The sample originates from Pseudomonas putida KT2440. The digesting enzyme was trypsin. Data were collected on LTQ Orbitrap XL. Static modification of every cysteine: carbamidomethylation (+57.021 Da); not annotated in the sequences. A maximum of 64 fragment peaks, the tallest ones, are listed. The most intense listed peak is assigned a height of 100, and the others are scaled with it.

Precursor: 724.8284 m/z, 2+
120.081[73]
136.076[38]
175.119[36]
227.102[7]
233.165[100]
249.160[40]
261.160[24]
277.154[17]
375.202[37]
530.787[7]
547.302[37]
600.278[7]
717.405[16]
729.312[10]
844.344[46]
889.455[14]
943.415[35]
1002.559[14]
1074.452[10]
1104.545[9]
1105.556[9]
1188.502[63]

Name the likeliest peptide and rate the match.
FINMVDEFYDR
Posterior probability: 99%

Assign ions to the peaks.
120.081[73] immonium F
136.076[38] immonium Y
175.119[36] y1
227.102[7] ?
233.165[100] a2
249.160[40] ?
261.160[24] b2
277.154[17] ?
375.202[37] b3
530.787[7] ?
547.302[37] ?
600.278[7] y4
717.405[16] ?
729.312[10] y5
844.344[46] y6
889.455[14] ?
943.415[35] y7
1002.559[14] ?
1074.452[10] y8
1104.545[9] ?
1105.556[9] ?
1188.502[63] y9

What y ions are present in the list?
y1, y4, y5, y6, y7, y8 and y9.

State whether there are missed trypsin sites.
No site was missed.

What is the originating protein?
Cell division protein ZapE (zapE, Q88NA0), residues 307 to 317.

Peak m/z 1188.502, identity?
The ion at m/z 1188.502 is y9, corresponding to the last 9 residues (NMVDEFYDR), charge 1+.